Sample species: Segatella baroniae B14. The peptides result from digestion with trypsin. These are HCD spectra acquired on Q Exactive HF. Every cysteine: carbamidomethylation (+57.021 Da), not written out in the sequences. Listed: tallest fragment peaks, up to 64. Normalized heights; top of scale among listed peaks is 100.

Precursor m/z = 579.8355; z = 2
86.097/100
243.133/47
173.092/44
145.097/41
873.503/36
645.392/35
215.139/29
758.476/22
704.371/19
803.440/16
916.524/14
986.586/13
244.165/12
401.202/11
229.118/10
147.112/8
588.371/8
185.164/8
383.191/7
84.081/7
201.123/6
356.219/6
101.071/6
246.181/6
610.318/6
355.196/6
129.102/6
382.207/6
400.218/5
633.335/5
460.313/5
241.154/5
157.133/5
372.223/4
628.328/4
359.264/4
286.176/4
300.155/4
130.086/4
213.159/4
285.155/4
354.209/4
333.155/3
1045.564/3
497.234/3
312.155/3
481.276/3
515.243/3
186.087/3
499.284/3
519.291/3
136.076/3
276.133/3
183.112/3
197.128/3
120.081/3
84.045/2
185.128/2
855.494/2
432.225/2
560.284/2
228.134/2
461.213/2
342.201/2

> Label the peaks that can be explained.
147.112: y1 | 246.181: y2 | 359.264: y3 | 460.313: y4 | 588.371: y6 | 645.392: y7 | 758.476: y8 | 873.503: y9 | 986.586: y10 | 173.092: b2 | 286.176: b3 | 401.202: b4 | 628.328: b7 | 129.102: y1-H2O | 130.086: y1-NH3 | 855.494: y9-H2O | 383.191: b4-H2O | 610.318: b7-H2O | 145.097: a2 | 157.133: int(AI-CO) | 185.128: int(AI) | 185.164: int(LV-CO) | 186.087: int(GGA) | 197.128: int(TL-H2O) | 201.123: int(ID-CO) | 213.159: int(LV) | 215.139: int(TL) | 228.134: int(LGG) | 229.118: int(ID) | 300.155: int(AID) | 342.201: int(IDL) | 84.081: Imm-K-NH3 | 86.097: Imm-L/I

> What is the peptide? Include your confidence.
* TAIDLGGATLVK (high)

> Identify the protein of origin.
Putative fibronectin, type III domain protein (PBR_0604, D8DZJ8), residues 214 to 225.